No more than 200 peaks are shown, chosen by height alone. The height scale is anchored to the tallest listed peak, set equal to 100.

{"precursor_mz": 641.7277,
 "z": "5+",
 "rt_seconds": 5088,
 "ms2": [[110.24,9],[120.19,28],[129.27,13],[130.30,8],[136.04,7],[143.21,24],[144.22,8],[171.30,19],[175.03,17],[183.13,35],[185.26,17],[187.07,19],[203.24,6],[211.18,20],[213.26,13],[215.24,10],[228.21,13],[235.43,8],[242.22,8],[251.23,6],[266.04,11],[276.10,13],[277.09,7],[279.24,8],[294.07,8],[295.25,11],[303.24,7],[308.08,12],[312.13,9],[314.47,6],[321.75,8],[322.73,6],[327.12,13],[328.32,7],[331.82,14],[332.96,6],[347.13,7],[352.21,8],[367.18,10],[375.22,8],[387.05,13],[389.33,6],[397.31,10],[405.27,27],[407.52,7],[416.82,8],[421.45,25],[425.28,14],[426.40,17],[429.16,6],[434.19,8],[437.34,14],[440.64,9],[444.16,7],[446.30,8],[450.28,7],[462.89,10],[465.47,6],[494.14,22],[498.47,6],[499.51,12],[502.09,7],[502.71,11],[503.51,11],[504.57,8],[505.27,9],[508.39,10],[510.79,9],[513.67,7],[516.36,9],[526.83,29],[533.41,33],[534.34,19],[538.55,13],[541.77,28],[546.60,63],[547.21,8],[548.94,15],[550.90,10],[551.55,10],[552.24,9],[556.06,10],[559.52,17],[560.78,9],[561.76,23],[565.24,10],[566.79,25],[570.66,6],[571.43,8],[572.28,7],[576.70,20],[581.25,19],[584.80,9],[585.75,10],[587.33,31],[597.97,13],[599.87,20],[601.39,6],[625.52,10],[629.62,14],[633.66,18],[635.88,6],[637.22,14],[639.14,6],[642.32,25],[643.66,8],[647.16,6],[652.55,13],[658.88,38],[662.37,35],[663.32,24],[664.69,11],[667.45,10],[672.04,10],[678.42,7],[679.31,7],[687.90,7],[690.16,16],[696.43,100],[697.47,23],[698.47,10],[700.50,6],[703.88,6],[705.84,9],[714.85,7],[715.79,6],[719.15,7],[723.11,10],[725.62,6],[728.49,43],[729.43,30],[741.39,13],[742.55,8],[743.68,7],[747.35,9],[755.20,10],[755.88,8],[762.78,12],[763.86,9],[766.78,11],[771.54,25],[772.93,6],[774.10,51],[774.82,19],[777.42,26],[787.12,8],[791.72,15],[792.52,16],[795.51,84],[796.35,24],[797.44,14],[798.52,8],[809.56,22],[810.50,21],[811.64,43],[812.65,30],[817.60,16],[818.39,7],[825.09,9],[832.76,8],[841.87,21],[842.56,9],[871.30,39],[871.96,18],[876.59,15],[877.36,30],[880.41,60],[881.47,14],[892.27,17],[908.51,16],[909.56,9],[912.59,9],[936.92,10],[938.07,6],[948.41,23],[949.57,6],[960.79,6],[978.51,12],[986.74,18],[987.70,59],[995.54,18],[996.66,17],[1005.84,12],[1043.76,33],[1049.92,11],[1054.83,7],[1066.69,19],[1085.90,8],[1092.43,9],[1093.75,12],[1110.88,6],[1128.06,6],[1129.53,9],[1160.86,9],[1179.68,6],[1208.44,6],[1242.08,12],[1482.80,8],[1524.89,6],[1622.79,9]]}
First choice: KYESGMVLNPITIHPDETLADAFEVMKR (high, 99%)
Modifications: none
Chemical formula: C142H226N36O44S2
Mass error: +0.8 ppm
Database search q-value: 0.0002
Precursor neutral mass: 3203.602 Da
Residues the ladder does not order: K1-E3, M6-V7, I11-T12, D16-T18, D21-A22
Fragment ions:
175.03 y1
303.24 y2
434.19 y3
533.41 y4
662.37 y5
809.56 y6
995.54 y8
498.47 y8 2+
1066.69 y9
1179.68 y10
1524.89 y13
811.64 y14 2+
587.33 y15 3+
1043.76 y18 2+
1092.43 y19 2+
728.49 y19 3+
211.18 b3 2+
508.39 b4
565.24 b5
795.51 b7
908.51 b8
667.45 b12 2+
678.42 b6-H2O
777.42 b7-H2O
696.43 b6 or y18 3+
792.52 b14 2+ or y6-NH3
880.41 y7 or y15 2+
110.24 imm. H
120.19 imm. F
136.04 imm. Y
796.35 b7 isotope
909.56 b8 isotope

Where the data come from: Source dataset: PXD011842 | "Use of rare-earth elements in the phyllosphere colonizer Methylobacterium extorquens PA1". The sample originates from Methylorubrum extorquens PA1. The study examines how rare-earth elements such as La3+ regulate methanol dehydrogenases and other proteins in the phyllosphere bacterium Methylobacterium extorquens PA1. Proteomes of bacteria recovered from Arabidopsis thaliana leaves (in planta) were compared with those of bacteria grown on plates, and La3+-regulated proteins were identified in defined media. The protease used was trypsin. Acquisition: HCD on Orbitrap Fusion. MS2 resolution: low (0.5 m/z tolerance).